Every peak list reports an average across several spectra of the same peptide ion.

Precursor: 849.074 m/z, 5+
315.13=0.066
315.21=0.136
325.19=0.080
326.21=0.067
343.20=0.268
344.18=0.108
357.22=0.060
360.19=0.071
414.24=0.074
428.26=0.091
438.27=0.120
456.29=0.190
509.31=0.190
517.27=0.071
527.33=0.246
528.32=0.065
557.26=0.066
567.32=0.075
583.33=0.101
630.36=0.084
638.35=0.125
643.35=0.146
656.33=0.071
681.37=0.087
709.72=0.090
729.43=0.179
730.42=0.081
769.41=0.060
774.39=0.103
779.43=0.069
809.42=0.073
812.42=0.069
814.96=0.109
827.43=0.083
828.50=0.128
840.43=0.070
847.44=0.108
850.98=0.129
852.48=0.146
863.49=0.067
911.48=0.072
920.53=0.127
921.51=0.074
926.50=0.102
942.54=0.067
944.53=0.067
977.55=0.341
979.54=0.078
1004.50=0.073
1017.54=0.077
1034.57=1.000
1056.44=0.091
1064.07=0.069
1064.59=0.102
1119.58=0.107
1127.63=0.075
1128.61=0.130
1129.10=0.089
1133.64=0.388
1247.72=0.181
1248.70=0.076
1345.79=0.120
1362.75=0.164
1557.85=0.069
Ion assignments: 920.53 = y8, 977.55 = y9, 1034.57 = y10, 1133.64 = y11, 567.32 = y11++, 1345.79 = y13, 343.20 = b4, 456.29 = b5, 527.33 = b6, 944.53 = b20++, 1017.54 = y10-NH3, 325.19 = b4-H2O, 438.27 = b5-H2O, 509.31 = b6-H2O, 315.21 = a4, 357.22 = internal-LGVS
Interpretation: TAAVLAPLGVSVTGIHSVVDPVAAIEN[Deamidated]AEIVIVGGGNTFQLLK (90%)
Modified residues: deamidation on N27 | Formula: C192H318N48O59 | Monoisotopic mass: 4240.3359 Da | Protein match: Peptidase E (pepE, P0A7C6) | Protein positions: 53-95 | Protein's organism: Escherichia coli | Order not fixed by the main ion series: T1-V4, P7-D20, P21-I30, V31-I32, G36-K43

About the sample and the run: Source organism: Escherichia coli. MS/MS fragmentation: HCD.